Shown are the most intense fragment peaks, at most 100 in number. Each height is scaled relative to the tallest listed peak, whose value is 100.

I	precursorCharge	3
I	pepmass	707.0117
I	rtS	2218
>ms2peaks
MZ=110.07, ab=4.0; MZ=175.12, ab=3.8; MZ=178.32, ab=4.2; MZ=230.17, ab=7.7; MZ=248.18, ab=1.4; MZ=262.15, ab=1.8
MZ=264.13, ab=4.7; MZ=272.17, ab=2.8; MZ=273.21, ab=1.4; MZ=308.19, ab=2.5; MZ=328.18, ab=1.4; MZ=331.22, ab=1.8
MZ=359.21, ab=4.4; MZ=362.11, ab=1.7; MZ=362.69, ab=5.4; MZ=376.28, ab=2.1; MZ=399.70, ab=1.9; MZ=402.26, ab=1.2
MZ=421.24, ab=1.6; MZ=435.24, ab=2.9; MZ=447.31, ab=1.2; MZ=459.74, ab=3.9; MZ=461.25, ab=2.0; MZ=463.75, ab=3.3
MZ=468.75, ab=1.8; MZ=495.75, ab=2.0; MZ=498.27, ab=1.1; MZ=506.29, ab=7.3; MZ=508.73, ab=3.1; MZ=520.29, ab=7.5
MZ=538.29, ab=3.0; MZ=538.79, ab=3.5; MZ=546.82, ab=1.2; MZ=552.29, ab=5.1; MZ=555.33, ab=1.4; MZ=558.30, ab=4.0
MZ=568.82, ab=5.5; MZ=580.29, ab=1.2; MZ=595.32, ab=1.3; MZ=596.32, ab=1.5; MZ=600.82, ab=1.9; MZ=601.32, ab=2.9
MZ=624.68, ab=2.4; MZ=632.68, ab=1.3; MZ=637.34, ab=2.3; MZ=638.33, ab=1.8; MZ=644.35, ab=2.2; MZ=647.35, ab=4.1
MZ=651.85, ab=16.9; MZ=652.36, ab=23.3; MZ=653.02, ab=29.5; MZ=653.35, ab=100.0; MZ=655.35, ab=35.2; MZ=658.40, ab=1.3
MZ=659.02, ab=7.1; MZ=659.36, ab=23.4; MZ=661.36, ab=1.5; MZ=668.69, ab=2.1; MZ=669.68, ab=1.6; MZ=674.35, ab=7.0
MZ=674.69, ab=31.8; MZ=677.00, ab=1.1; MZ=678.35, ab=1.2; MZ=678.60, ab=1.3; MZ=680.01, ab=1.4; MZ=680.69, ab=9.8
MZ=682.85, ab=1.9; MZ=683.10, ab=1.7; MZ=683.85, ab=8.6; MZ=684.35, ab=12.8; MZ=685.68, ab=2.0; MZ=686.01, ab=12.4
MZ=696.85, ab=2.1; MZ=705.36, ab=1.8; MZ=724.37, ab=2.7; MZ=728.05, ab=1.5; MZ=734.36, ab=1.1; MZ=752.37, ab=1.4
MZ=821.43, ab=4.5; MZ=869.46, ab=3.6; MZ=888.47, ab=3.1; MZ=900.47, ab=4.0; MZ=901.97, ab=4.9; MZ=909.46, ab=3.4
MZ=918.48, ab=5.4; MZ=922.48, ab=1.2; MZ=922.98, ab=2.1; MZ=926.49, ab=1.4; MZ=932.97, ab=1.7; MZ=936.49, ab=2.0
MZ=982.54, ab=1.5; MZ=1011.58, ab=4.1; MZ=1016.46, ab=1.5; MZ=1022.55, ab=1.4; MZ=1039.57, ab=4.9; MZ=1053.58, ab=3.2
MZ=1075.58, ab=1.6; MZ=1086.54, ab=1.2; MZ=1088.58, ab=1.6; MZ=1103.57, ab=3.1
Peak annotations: 175.12 y(1) | 461.25 y(5) | 558.30 y(6) | 655.35 y(7) | 328.18 y(7)++ | 1016.46 y(10) | 508.73 y(10)++ | 359.21 b(1) | 495.75 b(7)++ | 1103.57 b(8) | 552.29 b(8)++ | 600.82 b(9)++ | 637.34 y(7)-H2O | 638.33 y(7)-NH3 | 724.37 y(8)-H3PO4 | 362.69 y(8)-H3PO4++ | 821.43 y(9)-H3PO4 | 918.48 y(10)-H3PO4 | 459.74 y(10)-H3PO4++ | 1088.58 y(12)-H3PO4 | 926.49 b(7)-CH4SO | 1039.57 b(8)-CH4SO | 1086.54 b(8)-NH3 | 683.85 b(11)-H3PO4++ | 331.22 a(1) | 402.26 a(2) | 1075.58 a(8) | 674.35 precursor-H3PO4+++ | 685.68 precursor-CH4SO+++ | 362.11 internal PPS(+79.97) | 230.17 whole tag | 601.32 b(9)++ isotope | 684.35 b(11)-H3PO4++ isotope
Assignment: (+229.16)-EAM(+15.99)RAEGIPPS(+79.97)PPGAGTR (99%)
Modified residues: a TMT 6/10/11-plex tag on the N-terminus, oxidation on M3 and phosphorylation on S11
Formula: C83[13C]4H145N25[15N]O31PS
Monoisotopic mass: 2118.0132 Da
Bond coverage: 8 of 17

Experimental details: Taxon: Mus musculus. Sample details: strain: C57BL/6J; material: quadriceps muscle; extract: TiO2 phosphopeptide enrichment (acetyl-lysine flow-through); sex: male; mixed groups: young, aged, aged + Corylin, pooled reference. Proteolytic enzyme: trypsin. Instrument used: Orbitrap Fusion Lumos.